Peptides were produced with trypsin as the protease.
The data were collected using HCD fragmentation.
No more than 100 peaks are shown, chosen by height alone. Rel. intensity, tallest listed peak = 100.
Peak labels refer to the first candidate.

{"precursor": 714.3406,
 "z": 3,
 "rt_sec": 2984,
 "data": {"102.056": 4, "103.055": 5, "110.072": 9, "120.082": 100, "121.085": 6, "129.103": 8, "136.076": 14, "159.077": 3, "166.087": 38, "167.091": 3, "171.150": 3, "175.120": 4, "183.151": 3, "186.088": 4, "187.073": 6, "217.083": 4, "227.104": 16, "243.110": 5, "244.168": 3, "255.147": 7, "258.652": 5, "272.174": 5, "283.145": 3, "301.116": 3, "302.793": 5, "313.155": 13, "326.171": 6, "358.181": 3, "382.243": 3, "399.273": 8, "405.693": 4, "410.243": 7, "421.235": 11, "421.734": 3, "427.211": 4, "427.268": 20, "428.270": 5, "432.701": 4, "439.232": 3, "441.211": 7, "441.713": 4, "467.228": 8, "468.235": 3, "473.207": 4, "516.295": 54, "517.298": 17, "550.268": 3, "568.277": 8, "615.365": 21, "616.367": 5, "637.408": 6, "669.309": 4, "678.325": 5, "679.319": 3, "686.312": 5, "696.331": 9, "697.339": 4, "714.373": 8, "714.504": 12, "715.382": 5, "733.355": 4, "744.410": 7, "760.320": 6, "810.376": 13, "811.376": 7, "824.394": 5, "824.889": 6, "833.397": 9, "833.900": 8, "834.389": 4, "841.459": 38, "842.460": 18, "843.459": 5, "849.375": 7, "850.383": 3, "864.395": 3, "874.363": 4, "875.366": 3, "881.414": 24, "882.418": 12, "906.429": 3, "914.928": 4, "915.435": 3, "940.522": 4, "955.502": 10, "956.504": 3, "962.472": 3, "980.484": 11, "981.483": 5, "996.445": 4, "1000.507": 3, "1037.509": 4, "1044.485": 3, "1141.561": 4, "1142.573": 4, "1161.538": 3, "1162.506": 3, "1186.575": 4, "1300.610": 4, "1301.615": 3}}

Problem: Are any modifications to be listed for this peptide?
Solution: No, none.

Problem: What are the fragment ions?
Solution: 166.087: y1, 313.155: y2, 733.355: y5, 1161.538: y9, 906.429: y15++, 217.083: b2, 467.228: b4, 568.277: b5, 696.331: b6, 810.376: b7, 405.693: b7++, 881.414: b8, 441.211: b8++, 980.484: b9, 1037.509: b10, 833.397: b15++, 914.928: b16++, 358.181: y5-H2O++, 550.268: b5-H2O, 678.325: b6-H2O, 679.319: b6-NH3, 864.395: b8-NH3, 432.701: b8-NH3++, 962.472: b9-H2O, 824.394: b15-H2O++, 824.889: b15-NH3++, 439.232: a4, 159.077: internal GE-CO, 186.088: internal NA, 187.073: internal GE, 243.110: internal QN, 301.116: internal GEN, 102.056: Imm-E, 110.072: Imm-H, 120.082: Imm-F, 136.076: Imm-Y, 121.085: Imm-F isotope, 167.091: y1 isotope, 441.713: b8++ isotope, 468.235: b4 isotope, 697.339: b6 isotope, 811.376: b7 isotope, 833.900: b15++ isotope, 882.418: b8 isotope, 915.435: b16++ isotope, 981.483: b9 isotope

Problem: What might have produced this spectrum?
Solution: SELHTQNAVGENQKEYFF
Estimated confidence: 99%
Probable co-eluting peptide: KANIPIM(+15.99)DTGENPEVPFPR/3 at m/z 714.37, with 175.120: y1, 272.174: y2, 427.268: b4, 516.295: y4, 615.365: y5, 637.408: b6, 744.410: y6, 841.459: y7, 955.502: y8, 1141.561: y10, 1186.575: b11